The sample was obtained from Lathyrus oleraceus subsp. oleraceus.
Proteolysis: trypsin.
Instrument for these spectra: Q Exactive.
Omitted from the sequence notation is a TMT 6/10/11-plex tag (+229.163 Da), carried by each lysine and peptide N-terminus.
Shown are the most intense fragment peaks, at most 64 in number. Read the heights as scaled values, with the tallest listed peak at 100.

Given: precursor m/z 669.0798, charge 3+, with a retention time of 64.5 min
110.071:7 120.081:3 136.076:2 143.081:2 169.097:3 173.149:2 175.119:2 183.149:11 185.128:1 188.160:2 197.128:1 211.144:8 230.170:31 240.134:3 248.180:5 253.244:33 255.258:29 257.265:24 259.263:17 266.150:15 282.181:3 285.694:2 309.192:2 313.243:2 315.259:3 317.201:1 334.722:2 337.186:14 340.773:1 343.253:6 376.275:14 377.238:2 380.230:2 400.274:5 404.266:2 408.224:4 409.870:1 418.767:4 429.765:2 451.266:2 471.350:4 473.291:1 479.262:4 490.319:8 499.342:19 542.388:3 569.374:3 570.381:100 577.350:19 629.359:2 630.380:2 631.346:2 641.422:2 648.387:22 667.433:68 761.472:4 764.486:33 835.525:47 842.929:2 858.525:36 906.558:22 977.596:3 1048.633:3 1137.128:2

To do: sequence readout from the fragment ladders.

Precursor m/z 669.0798 at 3+ works out to 2004.218 Da neutral mass.

y series, C-terminal residue first, counted from water plus a proton (19.018):
y1 376.275: +357.257 = K(+229.16)
y2 490.319: +114.044 = N
y3 577.350: +87.031 = S
y4 648.387: +71.037 = A
y5 761.472: +113.085 = L/I
y6 858.525: +97.053 = P
From the last y ion to the intact peptide (MH+): 1146.70 = an unresolved gap

We read the b series from the N-terminus, starting from a proton (1.007):
b1 343.253: +342.246 = L/I with the terminal +229.16
b2 400.274: +57.021 = G
b3 499.342: +99.068 = V
b4 570.381: +71.039 = A
b5 667.433: +97.052 = P
b6 764.486: +97.053 = P
b7 835.525: +71.039 = A
b8 906.558: +71.033 = A
b9 977.596: +71.038 = A
b10 1048.633: +71.037 = A

b 1048.633 plus y 858.525 differs from the neutral mass plus two protons by 99.07 = V

Sequence matched: IGVAPPAAAAVPLASNK (theoretical mass 2004.214 Da). The mass differences alone cannot distinguish L from I.

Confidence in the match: 99%
What each peak is: internal-AA 143.081; internal-AP 169.097; internal-PL-28 183.149; internal-LA 185.128; internal-VP 197.128; internal-PL 211.144; tag ion 230.170; internal-PAA 240.134; internal-APP 266.150; internal-PLA 282.181; a1 315.259; internal-APPA 337.186; b1 343.253; y1 376.275; b2 400.274; internal-PPAAA 408.224; y6^2 429.765; a3 471.350; y2-17 473.291; internal-PPAAAA 479.262; y2 490.319; b3 499.342; a4 542.388; b4 570.381; y3 577.350; y4-18 630.380; y4 648.387; b5 667.433; y5 761.472; b6 764.486; b7 835.525; y6 858.525; b8 906.558; b9 977.596; b10 1048.633